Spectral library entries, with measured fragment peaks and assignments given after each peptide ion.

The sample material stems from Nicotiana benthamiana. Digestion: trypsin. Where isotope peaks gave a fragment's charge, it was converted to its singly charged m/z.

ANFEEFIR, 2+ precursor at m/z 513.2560
101.07 [1.1] 102.05 [1.6](E immonium) 110.07 [1.5] 120.08 [9.5](F immonium) 126.05 [10.9]
129.10 [2.2] 136.08 [3.5] 141.07 [4.0] 147.11 [2.3] 157.10 [1.0]
158.09 [2.7](a2) 162.09 [2.0] 167.12 [4.4] 169.06 [4.4](b2-NH3) 173.13 [1.3]
175.12 [8.6](y1) 183.15 [1.8] 185.09 [1.8] 186.09 [9.8](b2) 187.14 [1.1]
195.11 [5.5] 199.18 [6.1] 227.18 [3.2] 233.16 [1.8] 234.12 [1.3]
243.13 [1.0] 249.12 [1.4] 261.16 [5.3] 277.12 [1.8] 288.13 [4.1]
288.20 [2.2](y2) 289.16 [1.2] 316.13 [1.0](b3-NH3) 333.15 [1.1](b3) 357.25 [2.0]
368.23 [1.1] 385.26 [4.1] 417.18 [1.9] 428.29 [1.1] 435.27 [5.0](y3)
484.32 [2.1] 546.30 [1.3](y4-H2O) 557.33 [1.0] 564.31 [16.1](y4) 638.29 [1.7]
638.41 [1.2] 641.33 [1.2] 647.39 [4.7] 670.41 [2.0] 675.34 [2.0](y5-H2O)
693.36 [14.0](y5) 734.42 [9.9] 737.36 [5.1] 748.48 [1.3] 770.44 [1.1]
781.45 [1.1] 799.46 [7.2] 831.47 [72.2] 840.42 [20.2](y6) 847.33 [1.3]
850.41 [1.1] 910.52 [1.1] 912.54 [2.0] 919.43 [1.2] 928.52 [100.0]
937.44 [1.4](y7-NH3) 954.46 [1.1](y7) 960.41 [1.2] 1006.56 [1.3] 1025.58 [24.5]
Assignment confidence: near certain, 99%

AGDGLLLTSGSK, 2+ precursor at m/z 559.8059
101.07 [9.8](a2) 102.05 [6.6] 110.07 [7.0] 115.09 [4.2] 120.08 [9.1]
128.11 [12.1] 129.07 [17.5](b2) 129.10 [24.5](y1-H2O) 130.09 [6.8](y1-NH3) 131.08 [3.0]
136.08 [12.5] 143.12 [6.5](int. GL-CO) 147.11 [18.4](y1) 155.08 [3.3] 157.10 [7.4]
157.13 [3.6] 169.13 [6.3] 171.11 [7.2](int. GL) 172.11 [3.3] 173.13 [7.0]
175.12 [14.4] 183.15 [6.0] 185.09 [4.5] 185.13 [6.0] 185.16 [6.3]
187.07 [3.1] 187.14 [13.8](int. LT-CO) 197.13 [11.1](int. LT-H2O) 199.18 [4.6](int. LL-CO) 201.12 [9.5]
203.10 [4.9] 211.14 [4.1] 215.14 [12.4](int. LT) 221.13 [5.1] 226.12 [2.9]
227.18 [4.1](int. LL) 229.12 [7.1] 230.08 [5.8](int. GDG) 230.11 [6.3] 231.10 [3.9]
234.14 [6.1](y2) 240.13 [2.9] 242.15 [3.5] 243.13 [5.4] 244.09 [11.5](b3)
244.17 [3.7] 246.18 [3.4] 258.14 [7.1] 284.20 [6.7](int. GLL) 286.14 [8.7](int. DGL)
291.17 [6.1](y3) 297.15 [4.0] 301.11 [11.4](b4) 312.15 [5.9] 314.13 [4.6]
315.17 [6.7] 325.15 [4.6] 343.16 [4.9](int. GDGL) 368.19 [10.0] 369.18 [7.6]
375.22 [3.6] 378.20 [16.5](y4) 383.19 [3.1] 384.20 [6.2] 386.20 [34.4](a5)
396.19 [6.9](b5-H2O) 413.24 [4.9] 414.20 [17.2](b5) 444.22 [5.7] 454.23 [2.8]
461.24 [3.3](y5-H2O) 479.25 [30.4](y5) 482.26 [3.3] 484.25 [5.6] 499.29 [5.3](a6)
527.29 [3.4](b6) 531.30 [8.9] 541.29 [6.4] 545.30 [3.3] 550.80 [3.6](parent-H2O++)
592.33 [69.4](y6) 607.28 [5.8] 619.29 [6.0] 687.40 [3.6](y7-H2O) 702.42 [5.2]
705.41 [100.0](y7) 763.37 [5.6] 789.39 [5.5] 809.41 [3.8] 818.50 [12.0](y8)
833.44 [3.2] 875.52 [22.7](y9) 903.44 [20.8] 990.54 [12.3](y10) 1004.49 [12.0]
1005.53 [9.0] 1031.62 [3.9] 1047.57 [8.3](y11) 1117.60 [45.5] 1200.62 [4.9]
Assignment confidence: near certain, 99%

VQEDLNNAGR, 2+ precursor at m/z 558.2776
101.07 [7.9](Q immonium) 102.05 [2.7](E immonium) 115.09 [1.4] 116.07 [3.5] 117.10 [24.0]
129.07 [1.9] 129.10 [8.5] 130.09 [2.8] 136.08 [5.6] 143.08 [8.6]
145.06 [2.1] 147.11 [3.7] 158.09 [2.2](y1-NH3) 161.09 [13.9] 171.08 [8.0]
175.12 [13.2](y1) 181.10 [2.7] 183.11 [1.7] 185.09 [2.1] 186.09 [4.6]
189.09 [11.2] 195.08 [1.7] 200.14 [5.2](a2) 201.12 [26.3] 211.11 [15.5](b2-NH3)
213.09 [2.9] 218.15 [1.9] 226.12 [2.2] 228.13 [39.2](b2) 229.12 [6.1]
230.11 [2.7] 232.14 [6.7](y2) 240.10 [2.2] 244.17 [4.2] 258.11 [4.4]
260.20 [4.6] 272.12 [3.9] 299.14 [5.7] 299.17 [6.8] 301.15 [1.8]
303.18 [5.4](y3) 331.23 [3.2] 340.15 [2.9](b3-NH3) 341.22 [2.2] 356.11 [3.3]
357.18 [4.6](b3) 360.20 [5.1] 362.20 [3.2] 372.22 [2.8] 374.21 [3.5]
412.22 [3.1] 412.26 [2.9] 417.22 [7.0](y4) 445.25 [12.6] 446.22 [1.7]
451.72 [2.3] 459.26 [8.3] 464.22 [2.3] 472.20 [3.1](b4) 490.21 [1.7]
508.74 [2.1](y9++) 512.29 [3.2] 514.23 [2.5](y5-NH3) 531.26 [16.8](y5) 539.75 [1.7]
540.31 [1.5] 540.35 [3.0] 541.34 [8.4] 542.23 [1.8] 574.29 [9.2]
575.30 [11.8] 622.33 [9.4] 644.35 [14.2](y6) 662.29 [13.6] 668.33 [2.9]
705.36 [1.8] 737.36 [2.9] 738.36 [11.0] 741.33 [6.2] 759.37 [36.0](y7)
762.39 [6.6] 768.40 [3.0] 824.39 [5.4] 825.39 [26.8] 827.40 [2.7]
839.44 [2.5] 863.43 [3.6] 869.39 [8.9] 870.39 [13.2] 887.40 [4.7]
888.42 [100.0](y8) 908.43 [8.5] 926.44 [17.2] 998.46 [26.8](y9-H2O) 999.45 [16.9](y9-NH3)
1016.47 [2.0](y9) 1080.50 [7.9] 1096.53 [7.0] 1114.52 [25.2] 1115.64 [90.6]
Assignment confidence: near certain, 99%

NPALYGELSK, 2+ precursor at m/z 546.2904
101.07 [3.5] 102.05 [4.0](E immonium) 120.08 [17.3] 128.11 [3.9] 129.10 [48.9](y1-H2O)
130.09 [8.2](y1-NH3) 136.08 [36.5](Y immonium) 141.10 [7.5](int. PA-CO) 143.12 [7.9] 147.11 [19.1](y1)
157.10 [7.1] 157.13 [5.7](int. AL-CO) 167.08 [2.2] 169.10 [16.6](int. PA) 171.11 [8.6]
171.15 [2.8] 173.13 [3.6](int. LS-CO) 175.12 [8.9] 181.10 [5.2] 184.11 [15.5](a2)
185.13 [6.5](int. AL) 185.16 [4.3] 195.08 [12.9](b2-NH3) 197.13 [2.1] 199.18 [34.4]
201.12 [6.7](int. LS) 212.10 [46.0](b2) 213.16 [5.0] 215.14 [3.4] 216.13 [3.3](y2-H2O)
217.13 [4.4] 221.09 [2.0](int. YG) 224.10 [8.5] 227.18 [33.9] 228.13 [2.2]
234.14 [21.8](y2) 245.13 [2.1] 249.09 [11.3] 265.13 [5.9](b3-H2O) 266.11 [24.2](b3-NH3)
276.15 [3.9] 282.18 [5.5](int. PAL) 283.14 [27.4](b3) 292.13 [7.3] 292.17 [31.0]
320.16 [6.3] 326.24 [6.1] 328.15 [3.8] 334.18 [3.9](int. LYG) 346.15 [3.3]
347.23 [13.9](y3) 350.13 [5.8](int. YGE) 351.20 [5.4] 379.20 [6.6](b4-NH3) 396.22 [7.9](b4)
423.22 [2.7] 445.73 [5.4] 446.23 [3.0] 455.23 [5.5] 463.22 [8.1](int. LYGE)
476.27 [2.7](y4) 480.25 [10.1] 483.22 [2.9] 504.28 [2.0] 528.77 [5.2]
533.29 [65.9](y5) 550.25 [2.7] 567.29 [6.5] 601.33 [9.0] 607.28 [2.6]
621.38 [2.1] 638.32 [5.0] 643.31 [21.0] 678.34 [3.8](y6-H2O) 695.35 [32.8]
696.35 [100.0](y6) 703.36 [7.9] 754.34 [10.7] 764.39 [2.6] 766.38 [47.1]
771.37 [9.8] 809.44 [73.8](y7) 831.43 [2.1] 850.43 [5.5] 861.43 [2.8]
862.46 [2.2](y8-H2O) 865.45 [58.9] 878.42 [3.8] 880.48 [47.4](y8) 890.46 [7.0]
893.43 [3.0] 934.43 [18.1] 947.48 [10.1] 977.53 [59.0](y9) 987.51 [11.9]
997.50 [2.8] 1009.57 [3.5] 1015.51 [6.6] 1057.52 [70.6] 1073.55 [15.7]
Assignment confidence: near certain, 99%

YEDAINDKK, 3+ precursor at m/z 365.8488
100.08 [2.3] 101.07 [5.0] 102.05 [5.4](E immonium) 110.07 [9.7] 112.11 [8.4]
119.05 [4.0] 120.08 [5.8] 126.09 [11.8] 127.09 [3.7] 129.10 [39.4](y1-H2O)
129.59 [2.3](y2-NH3++) 130.09 [12.5](y1-NH3) 134.99 [5.1] 136.08 [70.8](Y immonium) 136.99 [4.1]
143.12 [3.0] 145.10 [12.2] 147.04 [5.4] 147.11 [25.3](y1) 156.08 [14.6]
157.13 [5.7] 158.09 [2.2] 159.08 [9.0] 159.11 [4.3] 169.13 [21.4]
171.11 [4.6] 173.09 [7.6] 173.13 [16.9] 175.12 [10.0] 183.11 [2.6]
185.13 [3.0] 187.07 [2.7] 189.12 [2.8] 197.13 [9.3] 199.07 [2.5]
199.18 [15.9] 200.14 [2.7] 201.12 [9.3] 202.08 [2.2] 210.03 [23.0]
212.02 [22.1] 213.16 [68.5] 216.10 [2.2] 218.15 [9.4] 226.12 [2.2]
227.18 [3.3] 228.13 [3.8] 234.14 [3.3] 241.15 [10.0] 244.13 [2.6](y4-NH3++)
244.17 [7.0] 245.08 [2.9] 261.16 [4.4] 265.12 [11.7](a2) 267.11 [3.5]
272.17 [7.0] 273.12 [3.7] 275.21 [8.5](y2) 293.11 [3.0](b2) 300.15 [2.6]
316.16 [2.6] 334.20 [2.4] 341.15 [2.4] 344.16 [4.7] 346.21 [3.9]
390.24 [3.3](y3) 400.23 [3.9] 403.23 [3.6] 408.14 [5.5](b3) 433.24 [8.4]
439.23 [2.9] 444.26 [3.2] 462.27 [9.0] 472.25 [3.1] 475.72 [4.3]
479.18 [2.9](b4) 487.25 [4.6](y4-NH3) 490.26 [100.0] 504.25 [27.3] 505.22 [5.6]
514.32 [3.2] 532.31 [12.7] 533.21 [3.3] 544.32 [2.7] 558.34 [10.5]
561.33 [3.3] 585.34 [5.1] 603.35 [57.0] 617.34 [9.4] 618.30 [2.4]
629.36 [18.5] 629.37 [5.1] 686.38 [4.8] 688.40 [4.3](y6) 712.34 [5.3]
712.40 [6.2] 803.42 [9.1](y7) 914.46 [14.8](y8-H2O) 965.53 [2.5] 1094.54 [15.8]
Assignment confidence: near certain, 99%

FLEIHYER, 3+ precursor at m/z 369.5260
102.05 [1.9](E immonium) 103.05 [1.9] 109.06 [1.5] 110.07 [13.2](H immonium) 113.06 [1.3]
120.08 [100.0](F immonium) 123.04 [1.0] 123.08 [2.2] 128.11 [14.4] 129.10 [2.9]
130.09 [1.4] 134.99 [4.7] 136.08 [3.7](Y immonium) 139.08 [1.6] 146.10 [1.1]
147.11 [2.7] 149.04 [1.1] 151.07 [1.0] 153.05 [1.1] 166.06 [1.8]
167.07 [1.0] 169.09 [2.6] 173.13 [1.0] 175.12 [10.2](y1) 179.11 [1.0]
181.08 [3.1] 185.08 [1.4] 195.10 [1.0] 197.13 [4.7] 209.08 [5.6]
215.14 [13.1](int. LE-CO) 225.11 [1.3](y3-H2O++) 233.16 [11.8](a2) 237.11 [1.9] 243.13 [11.3](int. LE)
245.16 [1.3] 251.15 [2.1](int. IH) 261.16 [1.6](b2) 288.20 [3.2] 291.17 [2.6]
304.16 [4.5](y2) 305.14 [1.5] 307.14 [7.2] 319.16 [1.7] 339.17 [1.9]
351.14 [4.1] 351.18 [3.5] 362.18 [2.7](int. EIH-H2O) 380.19 [2.1](int. EIH) 420.23 [5.3]
466.24 [1.6] 467.22 [22.7](y3) 473.28 [1.1] 583.29 [6.3] 585.27 [1.1]
604.28 [66.7](y4) 717.37 [34.1](y5) 811.38 [1.1] 828.40 [23.1](y6-H2O) 846.41 [14.1](y6)
923.47 [1.5] 959.49 [22.2](y7) 991.53 [5.7]
Assignment confidence: near certain, 99%